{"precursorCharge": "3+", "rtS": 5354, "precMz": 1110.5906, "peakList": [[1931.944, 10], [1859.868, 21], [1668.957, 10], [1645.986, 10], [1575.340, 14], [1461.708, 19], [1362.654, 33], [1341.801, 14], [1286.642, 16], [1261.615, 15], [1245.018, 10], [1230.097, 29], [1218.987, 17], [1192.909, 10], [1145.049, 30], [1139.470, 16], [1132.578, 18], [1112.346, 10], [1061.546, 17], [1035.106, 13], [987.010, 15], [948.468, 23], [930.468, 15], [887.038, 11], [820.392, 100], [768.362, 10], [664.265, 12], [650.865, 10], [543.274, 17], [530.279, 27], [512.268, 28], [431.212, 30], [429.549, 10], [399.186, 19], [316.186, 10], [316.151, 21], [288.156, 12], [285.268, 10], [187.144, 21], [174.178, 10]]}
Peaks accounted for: 820.392 is y8, 316.186 is b3, 431.212 is b4, 530.279 is b5, 930.468 is y9-H2O, 512.268 is b5-H2O, 187.144 is a2, 316.151 is internal TDV
Putative peptide: TITDVINIGIGGSDLGPLMVTEALKPYSSGGPR isolated at M+1
Confidence: 60%
Could also be: anything else, 40%

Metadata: Source species: Homo sapiens. Experimental condition: clinical group: histologically normal; time: adult; material: ovary; extract: basic reversed-phase peptide fractionation; method: basic reversed-phase fractionation, LTQ Orbitrap Elite; fraction: 11. The protease used was trypsin. The fragments were produced by HCD.